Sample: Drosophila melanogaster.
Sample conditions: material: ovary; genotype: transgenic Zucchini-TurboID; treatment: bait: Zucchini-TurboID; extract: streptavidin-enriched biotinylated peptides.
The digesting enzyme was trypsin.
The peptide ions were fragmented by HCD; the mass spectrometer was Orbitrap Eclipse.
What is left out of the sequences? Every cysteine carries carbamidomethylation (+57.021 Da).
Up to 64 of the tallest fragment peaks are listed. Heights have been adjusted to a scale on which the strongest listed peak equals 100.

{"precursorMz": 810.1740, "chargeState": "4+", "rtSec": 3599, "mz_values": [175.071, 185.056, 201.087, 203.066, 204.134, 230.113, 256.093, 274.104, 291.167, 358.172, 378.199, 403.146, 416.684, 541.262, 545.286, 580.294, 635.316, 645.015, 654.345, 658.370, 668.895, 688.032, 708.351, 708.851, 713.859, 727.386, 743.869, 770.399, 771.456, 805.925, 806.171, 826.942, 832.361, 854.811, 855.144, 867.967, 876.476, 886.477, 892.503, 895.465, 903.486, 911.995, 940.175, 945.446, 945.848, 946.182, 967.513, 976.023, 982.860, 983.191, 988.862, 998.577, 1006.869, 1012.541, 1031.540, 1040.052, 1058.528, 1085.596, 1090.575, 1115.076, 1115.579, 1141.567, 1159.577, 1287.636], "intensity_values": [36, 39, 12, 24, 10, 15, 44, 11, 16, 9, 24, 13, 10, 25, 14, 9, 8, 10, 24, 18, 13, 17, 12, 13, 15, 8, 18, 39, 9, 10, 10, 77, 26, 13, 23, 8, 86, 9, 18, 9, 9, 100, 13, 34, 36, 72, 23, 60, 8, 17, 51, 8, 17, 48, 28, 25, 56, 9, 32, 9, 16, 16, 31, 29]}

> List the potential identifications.
DSAECLRLLTQQAVLLQRKMNDIYSSGK
How sure: 99%

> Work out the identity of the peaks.
204.134 (y2), 291.167 (y3), 378.199 (y4), 541.262 (y5), 654.345 (y6), 713.859 (y12^2), 770.399 (y13^2), 826.942 (y14^2), 876.476 (y15^2), 911.995 (y16^2), 976.023 (y17^2), 1040.052 (y18^2), 1090.575 (y19^2), 727.386 (y19^3), 854.811 (y22^3), 892.503 (y23^3), 945.848 (y24^3), 988.862 (y25^3), 1012.541 (y26^3), 203.066 (b2), 274.104 (b3), 403.146 (b4), 832.361 (b7), 416.684 (b7^2), 945.446 (b8), 1058.528 (b9), 1159.577 (b10), 580.294 (b10^2), 1287.636 (b11), 708.351 (b12^2), 743.869 (b13^2), 867.967 (y15-NH3^2), 903.486 (y16-NH3^2), 967.513 (y17-NH3^2), 1031.540 (y18-NH3^2), 185.056 (b2-H2O), 256.093 (b3-H2O), 1141.567 (b10-H2O), 635.316 (b11-H2O^2), 175.071 (a2), 201.087 (AE internal), 230.113 (TQ internal), 358.172 (TQQ internal), 708.851 (b12^2 13C), 855.144 (y22^3 13C), 946.182 (y24^3 13C)

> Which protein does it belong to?
Protein clueless (clu, A1ZAB5), residues 1314 to 1341.

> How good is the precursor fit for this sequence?
m/z calculated: 810.1734. Resulting error: +0.7 ppm.

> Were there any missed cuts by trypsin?
Yes: after R7, R18 and K19 (3 in all).